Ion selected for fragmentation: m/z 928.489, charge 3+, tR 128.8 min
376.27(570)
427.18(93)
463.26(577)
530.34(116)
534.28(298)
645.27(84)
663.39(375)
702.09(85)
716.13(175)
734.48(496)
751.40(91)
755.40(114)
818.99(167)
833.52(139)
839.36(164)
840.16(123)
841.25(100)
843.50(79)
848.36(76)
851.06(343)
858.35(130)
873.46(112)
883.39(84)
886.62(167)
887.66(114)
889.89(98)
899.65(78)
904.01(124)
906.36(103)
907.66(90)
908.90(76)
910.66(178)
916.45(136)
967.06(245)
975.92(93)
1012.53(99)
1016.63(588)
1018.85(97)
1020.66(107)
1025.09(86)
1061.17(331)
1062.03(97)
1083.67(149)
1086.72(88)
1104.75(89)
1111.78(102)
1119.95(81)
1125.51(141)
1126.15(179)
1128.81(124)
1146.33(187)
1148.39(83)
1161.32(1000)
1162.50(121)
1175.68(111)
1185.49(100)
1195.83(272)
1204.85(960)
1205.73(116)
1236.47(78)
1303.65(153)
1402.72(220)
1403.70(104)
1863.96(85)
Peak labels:
376.27 y1 +K[+229.1629]
463.26 y2 +S
534.28 y3 +A
663.39 y4 +E
734.48 y5 +A
833.52 y6 +V
1083.67 y8 +YS
886.62 y14^2
1236.47 y20^2
755.40 b7
883.39 b8 +Q
1012.53 b9 +E
1175.68 b10 +Y
1303.65 b11 +Q
1402.72 b12 +V
702.09 b12^2
851.06 b15^2 +GQL
1863.96 b16 +Y
975.92 b17^2 +S
1061.17 b19^2 +VA
1125.51 b20^2 +E
1161.32 b21^2 +A
1204.85 b22^2 +S
967.06 b17-18^2
1016.63 b18-18^2
1195.83 b22-18^2
1403.70 b12 M+1
Sequence: VVLPC[+57.0215]SVQEYQVGQLYSVAEASK[+229.1629] [99%]
Modified residues: carbamidomethylation on C5 and a TMT 6/10/11-plex tag on K23 | Chemical formula: C121[13C]4H200N29[15N]O39S | Monoisotopic mass: 2782.4414 Da | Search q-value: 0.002 | Taxon: Homo sapiens | Order not fixed by the main ion series: V1-L3, P4-V7, G13-L15

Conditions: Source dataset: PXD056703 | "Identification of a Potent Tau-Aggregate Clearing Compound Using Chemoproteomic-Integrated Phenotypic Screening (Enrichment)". Organism(s): Homo sapiens. Live SH-SY5Y cells treated with probe (5 µM) ± competitor (25 µM) 30 min; lysis, CuAAC click to biotin-azide, MeOH/CHCl3 precipitation, reduction/alkylation, streptavidin enrichment, on-bead trypsin digestion, TMT labelling, fractionation; Orbitrap Fusion Lumos. Protein digestion was performed with trypsin. Fragmentation by CID; spectra measured on Orbitrap Fusion Lumos. MS2 resolution: low (0.5 m/z tolerance).